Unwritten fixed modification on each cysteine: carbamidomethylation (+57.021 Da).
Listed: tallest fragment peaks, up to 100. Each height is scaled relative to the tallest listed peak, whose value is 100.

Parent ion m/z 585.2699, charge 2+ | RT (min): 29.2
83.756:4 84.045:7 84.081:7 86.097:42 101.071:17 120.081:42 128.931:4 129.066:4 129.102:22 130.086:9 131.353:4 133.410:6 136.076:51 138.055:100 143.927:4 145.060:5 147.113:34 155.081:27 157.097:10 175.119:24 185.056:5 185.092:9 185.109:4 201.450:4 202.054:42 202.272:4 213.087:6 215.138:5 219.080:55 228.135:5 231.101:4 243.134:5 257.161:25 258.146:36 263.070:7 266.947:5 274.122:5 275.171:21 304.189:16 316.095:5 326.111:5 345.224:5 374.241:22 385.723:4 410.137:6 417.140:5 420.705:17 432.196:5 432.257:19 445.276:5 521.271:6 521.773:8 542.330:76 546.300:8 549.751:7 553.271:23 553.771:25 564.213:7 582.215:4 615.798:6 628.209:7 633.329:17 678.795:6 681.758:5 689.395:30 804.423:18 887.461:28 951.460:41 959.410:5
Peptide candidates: {"AM[+15.9949]M[+15.9949]DFPAVQK": "99%"}
Elemental formula: C50H80N12O16S2; Calculated monoisotopic mass: 1168.5257 Da; Explained intensity: 54%; Bond coverage: 9 of 9; Source protein: Slr0244 protein (slr0244, P72700); Precursor neutral mass: 1168.525 Da; Stretches of unproven order: none
Annotated peaks:
84.05	imm Q-NH3
84.08	imm K-NH3
101.07	imm Q
120.08	imm F
129.10	y1-H2O
130.09	y1-NH3
147.11	y1
155.08	b2-CH4SO
219.08	b2
257.16	y2-H2O
258.15	y2-NH3
275.17	y2
374.24	y3
410.14	internal M[+15.9949]DF
417.14	b4-CH4SO
445.28	y4
542.33	y5
549.75	y9++
553.27	parent-CH4SO++
553.77	parent-CH4SO++ isotope
564.21	b5-CH4SO
628.21	b5
689.40	y6
804.42	y7
887.46	y8-CH4SO
951.46	y8

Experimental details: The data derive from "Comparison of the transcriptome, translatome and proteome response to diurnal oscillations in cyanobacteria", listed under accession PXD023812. Origin (species): Synechocystis sp. PCC 6803 substr. GT-I. Experimental condition: strain: PCC 6803 substrain GT-I; material: cells; medium: BG-11; setting: turbidostat photobioreactor, artificial day-night light regime, 7% CO2. Proteins were proteolysed with trypsin. Which instrument and fragmentation? Q Exactive HF and HCD.